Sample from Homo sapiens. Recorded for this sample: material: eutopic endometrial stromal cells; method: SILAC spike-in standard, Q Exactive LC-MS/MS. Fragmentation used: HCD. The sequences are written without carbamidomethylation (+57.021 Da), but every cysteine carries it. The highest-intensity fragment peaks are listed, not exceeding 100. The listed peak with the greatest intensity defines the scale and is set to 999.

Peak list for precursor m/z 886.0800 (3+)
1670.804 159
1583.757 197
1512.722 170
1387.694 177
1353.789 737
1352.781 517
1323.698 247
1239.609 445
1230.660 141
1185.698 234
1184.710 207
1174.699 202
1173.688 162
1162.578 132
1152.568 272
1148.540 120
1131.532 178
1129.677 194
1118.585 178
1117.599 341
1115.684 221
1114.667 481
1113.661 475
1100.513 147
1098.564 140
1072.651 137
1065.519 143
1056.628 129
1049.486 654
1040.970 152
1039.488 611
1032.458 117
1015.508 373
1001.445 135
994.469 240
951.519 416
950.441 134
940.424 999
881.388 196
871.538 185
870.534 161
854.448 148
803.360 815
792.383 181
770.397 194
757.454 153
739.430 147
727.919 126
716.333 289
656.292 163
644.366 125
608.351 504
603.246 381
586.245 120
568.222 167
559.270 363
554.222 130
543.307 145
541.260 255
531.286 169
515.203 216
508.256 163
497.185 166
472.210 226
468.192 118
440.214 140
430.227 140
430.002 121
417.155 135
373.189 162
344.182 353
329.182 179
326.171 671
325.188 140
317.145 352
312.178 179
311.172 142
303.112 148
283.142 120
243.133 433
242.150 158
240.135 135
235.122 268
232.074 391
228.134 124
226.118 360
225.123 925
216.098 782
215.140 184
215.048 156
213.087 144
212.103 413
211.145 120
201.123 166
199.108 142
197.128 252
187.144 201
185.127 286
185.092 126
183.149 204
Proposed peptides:
1) [+42.0106]-SITNTPTSNDACLSIVHSLMCHR 0.99
Formula: C108H178N34O38S3
Source protein: Mothers against decapentaplegic homolog 4 (SMAD4, Q13485)
Location: 5-27
Species: Homo sapiens
Observed mass: 2655.218 Da
Peak annotations:
215.140  a2+
225.123  b2-H2O+
243.133  b2+
311.172  int. ITN-H2O
312.178  y2+
317.145  int. TNT
326.171  b3-H2O+
329.182  int. ITN
344.182  b3+
430.227  int. ITNT
440.214  b4-H2O+
472.210  y3+
541.260  b5-H2O+
559.270  b5+
586.245  int. PTSNDA
603.246  y4+
716.333  y5+
792.383  y13++
803.360  y6+
940.424  y7+
950.441  y16++
1039.488  y8+
1040.970  y18-NH3++
1049.486  y18++
1152.568  y9+
1239.609  y10+
1512.722  y12+
1583.757  y13+